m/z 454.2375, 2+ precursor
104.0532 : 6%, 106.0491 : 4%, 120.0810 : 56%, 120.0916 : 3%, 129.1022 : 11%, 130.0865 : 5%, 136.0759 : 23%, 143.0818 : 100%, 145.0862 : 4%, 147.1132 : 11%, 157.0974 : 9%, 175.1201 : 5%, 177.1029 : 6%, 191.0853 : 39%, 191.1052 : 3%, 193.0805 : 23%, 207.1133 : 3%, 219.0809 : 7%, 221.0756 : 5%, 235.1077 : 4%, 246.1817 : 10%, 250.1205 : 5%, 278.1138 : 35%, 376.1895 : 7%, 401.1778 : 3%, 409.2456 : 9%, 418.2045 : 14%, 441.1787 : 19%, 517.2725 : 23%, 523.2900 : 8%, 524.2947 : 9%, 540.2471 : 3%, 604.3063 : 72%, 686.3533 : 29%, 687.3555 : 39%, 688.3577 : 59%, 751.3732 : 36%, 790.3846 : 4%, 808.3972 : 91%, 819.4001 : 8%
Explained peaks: [(175.1201, "y1"), (418.2045, "y3"), (517.2725, "y4"), (751.3732, "y6"), (376.1895, "y6^2+"), (808.3972, "y7"), (157.0974, "b2"), (604.3063, "b6"), (401.1778, "y3-17"), (790.3846, "y7-18"), (129.1022, "a2"), (207.1133, "int(FS-28)"), (235.1077, "int(FS)"), (120.0810, "immonium F")]
Matches:
- VGFSVNER, 0.99
Molecular formula: C39H62N12O13
Calculated mass: 906.4559 Da
Precursor mass error: +5.0 ppm
Intensity explained: 42%
Backbone bonds with an ion: 6 of 7
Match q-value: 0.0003
Measured neutral mass: 906.460 Da
Order not shown by the fragments: F3-S4

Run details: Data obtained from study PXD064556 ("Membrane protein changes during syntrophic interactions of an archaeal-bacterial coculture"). The study's record names Nitratidesulfovibrio vulgaris str. Hildenborough and Methanococcus maripaludis S2. The proteins had been digested by trypsin. Instrument: Orbitrap Exploris 480; fragmentation: HCD.